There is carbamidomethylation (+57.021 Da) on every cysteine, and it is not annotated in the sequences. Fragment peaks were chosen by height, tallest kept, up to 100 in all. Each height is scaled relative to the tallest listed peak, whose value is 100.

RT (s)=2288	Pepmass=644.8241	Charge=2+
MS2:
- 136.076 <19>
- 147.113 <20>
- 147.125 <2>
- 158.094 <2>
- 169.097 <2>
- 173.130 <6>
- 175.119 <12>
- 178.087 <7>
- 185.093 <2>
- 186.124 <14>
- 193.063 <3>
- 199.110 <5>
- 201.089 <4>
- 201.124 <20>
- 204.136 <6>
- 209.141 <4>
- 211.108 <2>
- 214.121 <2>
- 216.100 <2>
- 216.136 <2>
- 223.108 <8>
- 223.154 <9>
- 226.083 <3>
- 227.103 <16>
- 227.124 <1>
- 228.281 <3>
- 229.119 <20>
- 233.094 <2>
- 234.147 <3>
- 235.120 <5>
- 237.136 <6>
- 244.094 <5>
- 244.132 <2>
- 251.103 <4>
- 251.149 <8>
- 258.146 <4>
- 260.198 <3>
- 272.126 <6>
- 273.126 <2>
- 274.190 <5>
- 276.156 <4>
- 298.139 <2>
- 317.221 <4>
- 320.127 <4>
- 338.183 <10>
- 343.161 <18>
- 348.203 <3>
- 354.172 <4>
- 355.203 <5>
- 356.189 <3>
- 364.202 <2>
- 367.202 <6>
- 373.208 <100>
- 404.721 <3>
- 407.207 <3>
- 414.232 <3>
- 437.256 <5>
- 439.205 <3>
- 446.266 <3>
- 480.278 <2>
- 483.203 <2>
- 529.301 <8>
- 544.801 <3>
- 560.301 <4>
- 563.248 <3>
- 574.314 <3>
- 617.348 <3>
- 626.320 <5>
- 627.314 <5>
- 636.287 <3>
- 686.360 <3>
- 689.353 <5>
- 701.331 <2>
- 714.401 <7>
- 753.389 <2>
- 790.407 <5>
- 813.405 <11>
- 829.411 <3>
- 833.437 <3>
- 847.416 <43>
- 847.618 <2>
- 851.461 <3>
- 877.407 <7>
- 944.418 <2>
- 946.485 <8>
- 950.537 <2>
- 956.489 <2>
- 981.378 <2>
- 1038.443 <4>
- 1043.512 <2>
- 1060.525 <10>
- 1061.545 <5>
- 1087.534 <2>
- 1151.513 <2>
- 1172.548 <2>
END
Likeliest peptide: VENVGTENEGIK
Reliability: near certain
Mods: none
Error: +2.3 ppm
Organism: Bombyx mori
Measured neutral mass: 1287.634 Da
Order taken from the database: V1-E2
Ion assignments: y1 = 147.113, a2 = 201.124, b2-H2O = 211.108, b2 = 229.119, int. VGT = 258.146, y2 = 260.198, y3 = 317.221, b3 = 343.161, y4 = 446.266, y5 = 560.301, y6 = 689.353, y7 = 790.407, y8-H2O = 829.411, y8 = 847.416, y9 = 946.485, y10-NH3 = 1043.512, y10 = 1060.525, y11-NH3 = 1172.548

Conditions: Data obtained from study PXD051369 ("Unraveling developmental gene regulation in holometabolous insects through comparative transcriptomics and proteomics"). This sample is of Bombyx mori origin. Experimental condition: material: whole animal; time: egg, freshly laid (white); stage: egg. The protease used was trypsin. Instrument: Orbitrap Exploris 480, HCD.